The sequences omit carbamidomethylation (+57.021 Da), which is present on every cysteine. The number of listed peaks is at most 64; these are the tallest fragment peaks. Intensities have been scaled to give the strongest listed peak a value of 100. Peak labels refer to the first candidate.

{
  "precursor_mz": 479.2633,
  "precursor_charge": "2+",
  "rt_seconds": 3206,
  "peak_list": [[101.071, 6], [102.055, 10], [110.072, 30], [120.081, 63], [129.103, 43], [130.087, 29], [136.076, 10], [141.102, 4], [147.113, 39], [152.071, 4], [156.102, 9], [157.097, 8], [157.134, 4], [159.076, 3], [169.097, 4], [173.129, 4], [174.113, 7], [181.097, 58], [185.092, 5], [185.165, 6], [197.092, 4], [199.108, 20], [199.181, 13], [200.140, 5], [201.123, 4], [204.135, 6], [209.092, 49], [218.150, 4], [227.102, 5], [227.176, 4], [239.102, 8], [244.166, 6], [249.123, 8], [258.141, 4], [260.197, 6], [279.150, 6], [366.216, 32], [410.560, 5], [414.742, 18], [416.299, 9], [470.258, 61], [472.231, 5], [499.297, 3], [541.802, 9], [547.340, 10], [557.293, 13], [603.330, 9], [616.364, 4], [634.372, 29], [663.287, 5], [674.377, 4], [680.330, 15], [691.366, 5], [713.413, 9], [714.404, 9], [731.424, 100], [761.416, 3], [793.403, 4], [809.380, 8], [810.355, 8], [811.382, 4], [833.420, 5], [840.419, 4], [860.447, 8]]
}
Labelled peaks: 147.113 [y1], 260.197 [y2], 416.299 [y3], 547.340 [y4], 634.372 [y5], 731.424 [y6], 366.216 [y6^2], 414.742 [y7^2], 227.102 [b2], 129.103 [y1-18], 130.087 [y1-17], 616.364 [y5-18], 713.413 [y6-18], 714.404 [y6-17], 209.092 [b2-18], 793.403 [b7-18], 102.055 [a1], 199.108 [a2], 470.258 [precursor-18^2], 157.097 [PS-28 internal], 185.092 [PS internal], 472.231 [PSMR internal]
Suggested sequence: EPPSMRLK
Match probability: 99%
Other possibilities: n/a
Modifications: none
Molecular formula: C41H72N12O12S
Explained intensity: 56%
Backbone bonds with an ion: 7 of 7
Protein match: IgG receptor FcRn large subunit p51 (FCGRT, P55899)
Protein positions: 201-208
Protein's organism: Homo sapiens

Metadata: The sample analysed here came from Homo sapiens. The sample: method: Q Exactive, LC-MS/MS. Proteolysis was carried out with trypsin. Fragmented by HCD.